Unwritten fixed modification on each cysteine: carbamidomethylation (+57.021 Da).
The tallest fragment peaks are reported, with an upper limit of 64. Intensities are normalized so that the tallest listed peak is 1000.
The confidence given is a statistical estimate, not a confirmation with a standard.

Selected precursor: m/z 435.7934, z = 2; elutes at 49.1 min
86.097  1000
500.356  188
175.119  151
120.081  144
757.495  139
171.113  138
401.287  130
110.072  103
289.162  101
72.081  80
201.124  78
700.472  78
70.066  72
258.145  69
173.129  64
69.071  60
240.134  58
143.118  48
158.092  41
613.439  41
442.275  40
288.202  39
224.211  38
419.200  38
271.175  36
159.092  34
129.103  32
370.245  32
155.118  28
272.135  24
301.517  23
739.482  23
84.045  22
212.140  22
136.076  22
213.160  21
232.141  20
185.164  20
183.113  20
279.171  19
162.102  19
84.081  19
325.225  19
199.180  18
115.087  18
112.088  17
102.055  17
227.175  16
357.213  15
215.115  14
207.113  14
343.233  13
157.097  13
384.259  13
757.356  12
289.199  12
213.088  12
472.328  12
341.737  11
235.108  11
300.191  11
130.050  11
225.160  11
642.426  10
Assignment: IGSLVLLR, 99%
Elemental formula: C40H75N11O10; Monoisotopic mass: 869.5698 Da; Error: +2.8 ppm; Matched intensity: 71%; Backbone bonds with an ion: 7 of 7; Protein match: histidine kinase (OGH68_24505, A0ABY6II14); Organism: Streptomyces peucetius
Explained peaks:
immonium V: 72.081
immonium L/I: 86.097
immonium R-NH3: 112.088
a2: 143.118
y1-NH3: 158.092
b2: 171.113
int SL-CO: 173.129
y1: 175.119
int SL-H2O: 183.113
int LV-CO: 185.164
int LL-CO: 199.180
int SL: 201.124
int LV: 213.160
int LL: 227.175
b3-H2O: 240.134
b3: 258.145
y2-NH3: 271.175
y2: 288.202
int SLV: 300.191
y6-H2O²⁺: 341.737
int GSLV: 357.213
y7-H2O²⁺: 370.245
y3-NH3: 384.259
y3: 401.287
y4: 500.356
y5: 613.439
y6: 700.472
y7-H2O: 739.482
y7: 757.495

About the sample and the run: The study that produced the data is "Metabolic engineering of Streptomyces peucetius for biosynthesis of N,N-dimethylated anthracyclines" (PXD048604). Sample: Streptomyces peucetius subsp. caesius. Protease: trypsin. Spectra were acquired by HCD fragmentation; the instrument was Q Exactive HF.